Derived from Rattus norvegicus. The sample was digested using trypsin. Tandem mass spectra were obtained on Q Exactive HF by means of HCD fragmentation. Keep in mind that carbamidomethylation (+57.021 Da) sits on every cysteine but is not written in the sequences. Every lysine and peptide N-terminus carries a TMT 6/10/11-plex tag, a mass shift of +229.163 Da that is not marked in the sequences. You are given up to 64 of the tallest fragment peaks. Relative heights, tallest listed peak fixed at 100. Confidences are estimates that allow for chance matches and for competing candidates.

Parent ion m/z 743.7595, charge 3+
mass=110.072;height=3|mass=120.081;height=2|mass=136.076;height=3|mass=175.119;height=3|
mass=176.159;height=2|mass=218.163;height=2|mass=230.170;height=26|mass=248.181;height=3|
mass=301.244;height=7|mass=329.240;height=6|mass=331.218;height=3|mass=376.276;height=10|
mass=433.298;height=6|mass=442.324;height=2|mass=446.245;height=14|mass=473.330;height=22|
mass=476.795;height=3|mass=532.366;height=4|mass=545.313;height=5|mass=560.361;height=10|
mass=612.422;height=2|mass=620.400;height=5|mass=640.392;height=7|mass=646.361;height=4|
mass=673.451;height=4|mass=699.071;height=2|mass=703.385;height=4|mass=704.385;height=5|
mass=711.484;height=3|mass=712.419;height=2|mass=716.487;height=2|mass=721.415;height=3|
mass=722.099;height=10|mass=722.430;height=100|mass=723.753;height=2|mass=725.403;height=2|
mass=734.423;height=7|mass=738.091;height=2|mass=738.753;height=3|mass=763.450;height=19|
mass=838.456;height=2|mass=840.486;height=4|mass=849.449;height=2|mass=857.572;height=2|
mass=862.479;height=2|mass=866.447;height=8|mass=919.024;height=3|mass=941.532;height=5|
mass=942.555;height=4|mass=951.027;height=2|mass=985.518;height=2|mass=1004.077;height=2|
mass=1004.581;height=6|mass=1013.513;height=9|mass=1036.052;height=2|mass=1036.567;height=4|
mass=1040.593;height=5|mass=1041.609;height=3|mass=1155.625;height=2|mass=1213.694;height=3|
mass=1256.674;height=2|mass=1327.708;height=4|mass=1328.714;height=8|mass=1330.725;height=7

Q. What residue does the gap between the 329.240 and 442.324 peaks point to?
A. Delta = 113.084; match: leucine or isoleucine (L/I) (residue mass 113.084).

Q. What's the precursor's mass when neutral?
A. 2228.257 Da [(m/z − 1.00728) × 3].

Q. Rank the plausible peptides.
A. VLM[+15.9949]DGVRPSSPEALVGK
Certainty: 0.99

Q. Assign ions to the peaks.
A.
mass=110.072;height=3 [?]|mass=120.081;height=2 [?]|mass=136.076;height=3 [?]|mass=175.119;height=3 [?]|
mass=176.159;height=2 [?]|mass=218.163;height=2 [?]|mass=230.170;height=26 [whole tag]|mass=248.181;height=3 [?]|
mass=301.244;height=7 [a1]|mass=329.240;height=6 [b1]|mass=331.218;height=3 [?]|mass=376.276;height=10 [y1]|
mass=433.298;height=6 [y2]|mass=442.324;height=2 [b2]|mass=446.245;height=14 [?]|mass=473.330;height=22 [?]|
mass=476.795;height=3 [?]|mass=532.366;height=4 [y3]|mass=545.313;height=5 [?]|mass=560.361;height=10 [?]|
mass=612.422;height=2 [?]|mass=620.400;height=5 [?]|mass=640.392;height=7 [b4-CH4SO]|mass=646.361;height=4 [?]|
mass=673.451;height=4 [?]|mass=699.071;height=2 [?]|mass=703.385;height=4 [?]|mass=704.385;height=5 [b4]|
mass=711.484;height=3 [?]|mass=712.419;height=2 [?]|mass=716.487;height=2 [y5]|mass=721.415;height=3 [?]|
mass=722.099;height=10 [?]|mass=722.430;height=100 [precursor-CH4SO+++]|mass=723.753;height=2 [?]|mass=725.403;height=2 [?]|
mass=734.423;height=7 [?]|mass=738.091;height=2 [precursor-NH3+++]|mass=738.753;height=3 [?]|mass=763.450;height=19 [y13++]|
mass=838.456;height=2 [?]|mass=840.486;height=4 [?]|mass=849.449;height=2 [?]|mass=857.572;height=2 [?]|
mass=862.479;height=2 [?]|mass=866.447;height=8 [?]|mass=919.024;height=3 [y16-CH4SO++]|mass=941.532;height=5 [?]|
mass=942.555;height=4 [?]|mass=951.027;height=2 [y16++]|mass=985.518;height=2 [?]|mass=1004.077;height=2 [?]|
mass=1004.581;height=6 [?]|mass=1013.513;height=9 [?]|mass=1036.052;height=2 [?]|mass=1036.567;height=4 [?]|
mass=1040.593;height=5 [?]|mass=1041.609;height=3 [?]|mass=1155.625;height=2 [?]|mass=1213.694;height=3 [y10]|
mass=1256.674;height=2 [?]|mass=1327.708;height=4 [?]|mass=1328.714;height=8 [?]|mass=1330.725;height=7 [?]
Probable co-eluting peptide: TDVTGYFPK, 2+, precursor 743.42. Ions: b2 at 446.245; y2 at 473.330; b3 at 545.313; y3 at 620.400; b4 at 646.361; b5 at 703.385; y5 at 840.486; b6 at 866.447; y6 at 941.532; b7 at 1013.513; y7 at 1040.593; y8 at 1155.625